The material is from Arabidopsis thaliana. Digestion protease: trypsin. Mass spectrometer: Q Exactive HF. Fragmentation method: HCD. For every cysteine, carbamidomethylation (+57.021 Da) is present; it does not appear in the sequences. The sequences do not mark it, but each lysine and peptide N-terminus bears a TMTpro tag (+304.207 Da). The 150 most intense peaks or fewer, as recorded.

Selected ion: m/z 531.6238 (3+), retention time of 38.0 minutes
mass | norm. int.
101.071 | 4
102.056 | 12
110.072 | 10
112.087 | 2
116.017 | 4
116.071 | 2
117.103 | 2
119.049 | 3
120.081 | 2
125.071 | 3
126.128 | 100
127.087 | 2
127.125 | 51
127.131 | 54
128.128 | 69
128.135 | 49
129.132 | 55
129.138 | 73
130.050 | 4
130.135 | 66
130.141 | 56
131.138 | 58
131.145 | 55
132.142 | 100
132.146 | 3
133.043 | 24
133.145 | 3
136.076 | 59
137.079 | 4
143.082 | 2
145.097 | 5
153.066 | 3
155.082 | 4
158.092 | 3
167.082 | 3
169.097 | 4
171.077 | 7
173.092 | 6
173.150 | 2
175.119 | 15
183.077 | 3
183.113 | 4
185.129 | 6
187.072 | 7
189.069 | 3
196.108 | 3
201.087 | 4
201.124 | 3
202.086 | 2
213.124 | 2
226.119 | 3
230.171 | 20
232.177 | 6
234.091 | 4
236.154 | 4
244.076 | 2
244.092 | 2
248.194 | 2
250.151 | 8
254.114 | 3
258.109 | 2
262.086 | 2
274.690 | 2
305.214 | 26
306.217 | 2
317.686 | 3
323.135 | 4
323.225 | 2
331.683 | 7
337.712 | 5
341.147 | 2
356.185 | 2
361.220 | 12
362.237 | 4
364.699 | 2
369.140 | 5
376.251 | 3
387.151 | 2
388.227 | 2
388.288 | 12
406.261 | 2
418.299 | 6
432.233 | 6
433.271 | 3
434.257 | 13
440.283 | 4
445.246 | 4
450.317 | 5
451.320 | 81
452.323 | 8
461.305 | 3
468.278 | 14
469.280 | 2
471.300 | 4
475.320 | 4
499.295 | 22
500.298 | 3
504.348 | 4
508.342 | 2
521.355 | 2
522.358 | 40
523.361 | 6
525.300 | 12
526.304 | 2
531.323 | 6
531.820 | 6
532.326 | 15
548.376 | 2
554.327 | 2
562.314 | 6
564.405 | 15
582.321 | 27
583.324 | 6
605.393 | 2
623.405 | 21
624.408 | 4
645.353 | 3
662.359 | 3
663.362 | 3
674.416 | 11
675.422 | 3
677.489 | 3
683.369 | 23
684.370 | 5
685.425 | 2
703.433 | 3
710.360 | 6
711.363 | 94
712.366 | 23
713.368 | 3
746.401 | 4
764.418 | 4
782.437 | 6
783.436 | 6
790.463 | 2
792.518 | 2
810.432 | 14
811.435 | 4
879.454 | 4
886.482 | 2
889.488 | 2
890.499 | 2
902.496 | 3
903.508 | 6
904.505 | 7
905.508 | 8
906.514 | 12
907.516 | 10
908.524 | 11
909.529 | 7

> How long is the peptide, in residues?
Residues: 9.

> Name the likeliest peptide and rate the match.
YGGEVCTAK
Certainty: almost certain
Runners-up: none found

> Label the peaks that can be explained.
{"132.142": "reporter ion", "126.128": "reporter ion", "711.363": "b4", "451.320": "y1", "129.138": "reporter ion", "128.128": "reporter ion", "130.135": "reporter ion", "136.076": "Y immonium", "131.138": "reporter ion", "130.141": "reporter ion", "129.132": "reporter ion", "131.145": "reporter ion", "127.131": "reporter ion", "127.125": "reporter ion", "128.135": "reporter ion", "522.358": "y2", "582.321": "b3", "305.214": "intact tag", "133.043": "C(cam) immonium", "712.366": "b4 iso1", "683.369": "a4", "623.405": "y3", "468.278": "b1", "810.432": "b5", "102.056": "E immonium", "525.300": "b2", "452.323": "y1 iso1", "187.072": "GE internal", "173.092": "TA internal", "783.436": "y4", "523.361": "y2 iso1", "782.437": "a5", "583.324": "b3 iso1", "145.097": "TA-CO internal", "684.370": "a4 iso1", "440.283": "a1", "137.079": "Y immonium iso1", "504.348": "y2-H2O", "811.435": "b5 iso1", "624.408": "y3 iso1", "234.091": "CT-CO internal", "155.082": "TA-H2O internal", "713.368": "b4 iso2", "133.145": "reporter ion", "132.146": "reporter ion", "469.280": "b1 iso1", "526.304": "b2 iso1", "244.076": "CT-H2O internal", "244.092": "GGE internal", "262.086": "CT internal", "306.217": "intact tag iso1", "605.393": "y3-H2O", "554.327": "a3"}

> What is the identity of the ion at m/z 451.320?
The ion observed at m/z 451.320 is y1. It represents the last residue (K), charge 1+.